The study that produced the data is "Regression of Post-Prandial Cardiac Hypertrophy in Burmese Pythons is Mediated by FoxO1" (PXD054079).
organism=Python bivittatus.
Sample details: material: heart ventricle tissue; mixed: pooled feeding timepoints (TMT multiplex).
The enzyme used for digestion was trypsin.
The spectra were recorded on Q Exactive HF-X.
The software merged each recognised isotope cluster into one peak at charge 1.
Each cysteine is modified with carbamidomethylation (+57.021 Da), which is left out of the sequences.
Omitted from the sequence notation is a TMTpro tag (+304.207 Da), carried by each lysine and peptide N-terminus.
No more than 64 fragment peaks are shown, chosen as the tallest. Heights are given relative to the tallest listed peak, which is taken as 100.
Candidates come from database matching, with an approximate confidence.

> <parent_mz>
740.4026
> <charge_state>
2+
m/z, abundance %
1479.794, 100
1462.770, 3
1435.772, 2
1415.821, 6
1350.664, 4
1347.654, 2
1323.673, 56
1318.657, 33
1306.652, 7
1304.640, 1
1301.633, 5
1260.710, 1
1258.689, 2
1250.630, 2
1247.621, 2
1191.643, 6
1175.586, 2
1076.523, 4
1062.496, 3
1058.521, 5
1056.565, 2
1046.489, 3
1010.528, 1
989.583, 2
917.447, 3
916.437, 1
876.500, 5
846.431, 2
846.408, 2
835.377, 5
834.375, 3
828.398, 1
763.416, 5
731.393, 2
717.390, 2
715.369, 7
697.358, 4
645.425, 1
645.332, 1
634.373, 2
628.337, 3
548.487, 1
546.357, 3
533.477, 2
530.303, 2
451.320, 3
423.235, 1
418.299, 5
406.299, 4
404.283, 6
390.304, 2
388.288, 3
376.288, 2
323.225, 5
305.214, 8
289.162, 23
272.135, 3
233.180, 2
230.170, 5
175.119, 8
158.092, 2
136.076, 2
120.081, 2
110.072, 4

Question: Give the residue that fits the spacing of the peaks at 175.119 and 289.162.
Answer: That is a gap of 114.043, so it matches asparagine (N) (residue mass 114.043).

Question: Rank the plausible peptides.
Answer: VTEELLSDNR (firm)

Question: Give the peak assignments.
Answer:
m/z 158.09: y1-NH3
m/z 175.12: y1
m/z 272.14: y2-NH3
m/z 289.16: y2
m/z 305.21: intact tag
m/z 376.29: a1
m/z 404.28: b1
m/z 634.37: b3
m/z 717.39: y6
m/z 731.39: parent-H2O^2
m/z 763.42: b4
m/z 846.43: y7
m/z 876.50: b5
m/z 989.58: b6
m/z 1058.52: y9-H2O
m/z 1076.52: y9
m/z 1191.64: b8
m/z 1479.79: parent

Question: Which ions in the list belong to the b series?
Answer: b1, b3, b4, b5, b6 and b8.